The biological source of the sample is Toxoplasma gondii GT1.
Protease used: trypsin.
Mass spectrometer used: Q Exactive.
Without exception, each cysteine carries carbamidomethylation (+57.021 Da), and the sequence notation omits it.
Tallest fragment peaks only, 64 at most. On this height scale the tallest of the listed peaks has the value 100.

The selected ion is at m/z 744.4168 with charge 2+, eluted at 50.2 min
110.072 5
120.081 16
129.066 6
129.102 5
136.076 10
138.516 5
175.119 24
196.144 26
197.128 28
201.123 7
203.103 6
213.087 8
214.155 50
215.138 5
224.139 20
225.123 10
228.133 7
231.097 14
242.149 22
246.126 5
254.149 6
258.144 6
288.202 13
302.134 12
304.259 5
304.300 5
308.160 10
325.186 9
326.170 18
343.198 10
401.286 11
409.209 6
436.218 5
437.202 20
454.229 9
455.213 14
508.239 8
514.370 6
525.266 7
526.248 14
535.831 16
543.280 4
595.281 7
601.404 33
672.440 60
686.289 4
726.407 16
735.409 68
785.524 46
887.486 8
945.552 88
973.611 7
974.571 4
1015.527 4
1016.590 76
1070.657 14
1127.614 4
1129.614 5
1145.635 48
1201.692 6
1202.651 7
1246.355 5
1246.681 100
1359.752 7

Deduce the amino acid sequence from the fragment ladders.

In neutral form, the 2+ precursor at m/z 744.4168 has a mass of 1486.819 Da.

Beginning at water plus a proton (19.018), read the y ions from the C-terminus:
y1 175.119: +156.101 = R
y2 288.202: +113.083 = L/I
y3 401.286: +113.084 = L/I
y4 514.370: +113.084 = L/I
y5 601.404: +87.034 = S
y6 672.440: +71.036 = A
y7 785.524: +113.084 = L/I
y8 945.552: +160.028 = C(+57.02)
y9 1016.590: +71.038 = A
y10 1145.635: +129.045 = E
y11 1246.681: +101.046 = T
y12 1359.752: +113.071 = L/I
Going from the last y ion to the whole peptide (MH+): 128.07 = Q

b series | from N-terminus | start H+ (1.007):
b2 242.149: +241.142 = a gap that may be L/I + Q (this step gives no order)
b3 343.198: +101.049 = T
b5 543.280: +200.082 = a gap that may be A + E (this step gives no order)

Assigned peptide QLTEACLASLLLR, theoretical mass 1486.818 Da. Note that the steps do not separate L from I.

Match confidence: high, 99%
Peak assignments: 175.119 is y1; 197.128 is LT-H2O internal; 201.123 is SL internal; 203.103 is TE-CO internal; 213.087 is TE-H2O internal; 214.155 is a2; 215.138 is LT internal; 224.139 is b2-H2O; 225.123 is b2-NH3; 231.097 is TE internal; 242.149 is b2; 288.202 is y2; 302.134 is TEA internal; 325.186 is b3-H2O; 326.170 is b3-NH3; 343.198 is b3; 401.286 is y3; 454.229 is b4-H2O; 455.213 is b4-NH3; 514.370 is y4; 525.266 is b5-H2O; 526.248 is b5-NH3; 543.280 is b5; 601.404 is y5; 672.440 is y6; 735.409 is prec-H2O(2+); 785.524 is y7; 945.552 is y8; 1016.590 is y9; 1127.614 is y10-H2O; 1145.635 is y10; 1246.681 is y11; 1359.752 is y12